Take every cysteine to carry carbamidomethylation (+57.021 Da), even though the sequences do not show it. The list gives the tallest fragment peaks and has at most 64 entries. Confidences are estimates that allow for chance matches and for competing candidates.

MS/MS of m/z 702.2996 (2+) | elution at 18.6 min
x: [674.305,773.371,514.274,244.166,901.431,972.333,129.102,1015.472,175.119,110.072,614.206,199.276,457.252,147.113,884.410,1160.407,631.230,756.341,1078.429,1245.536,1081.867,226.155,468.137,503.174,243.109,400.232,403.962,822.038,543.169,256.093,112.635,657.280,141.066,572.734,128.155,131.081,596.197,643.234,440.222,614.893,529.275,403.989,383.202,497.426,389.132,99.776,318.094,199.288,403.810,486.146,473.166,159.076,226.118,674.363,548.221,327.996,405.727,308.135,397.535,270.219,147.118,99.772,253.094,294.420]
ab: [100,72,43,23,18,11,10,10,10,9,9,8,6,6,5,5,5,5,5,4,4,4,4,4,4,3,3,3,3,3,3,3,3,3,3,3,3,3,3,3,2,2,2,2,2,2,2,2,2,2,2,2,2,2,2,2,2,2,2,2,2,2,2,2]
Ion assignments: 175.119: y1; 400.232: y3; 457.252: y4; 514.274: y5; 674.305: y6; 773.371: y7; 901.431: y8; 1015.472: y9; 1245.536: y11; 159.076: b2; 389.132: b4; 503.174: b5; 631.230: b6; 383.202: y3-NH3; 440.222: y4-NH3; 657.280: y6-NH3; 756.341: y7-NH3; 884.410: y8-NH3; 141.066: b2-H2O; 256.093: b3-H2O; 486.146: b5-NH3; 614.206: b6-NH3; 131.081: a2; 226.118: internal-PQ; 243.109: internal-NQ; 318.094: internal-SDD; 473.166: internal-DDNQ
Proposed peptides:
1. ASDDNQVCGGPQR	near certain, 99%
Mods: only the fixed ones; Molecular formula: C53H86N20O23S; Explained intensity: 69%; Cleavages seen: 9 of 12; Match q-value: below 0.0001; Residues whose order the peaks leave open: A1-S2, P11-Q12

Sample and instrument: The sample originates from Schistosoma mansoni. Sample conditions: material: esophageal fragment; time: adult, 45 days after mouse infection. Digestion protease: trypsin.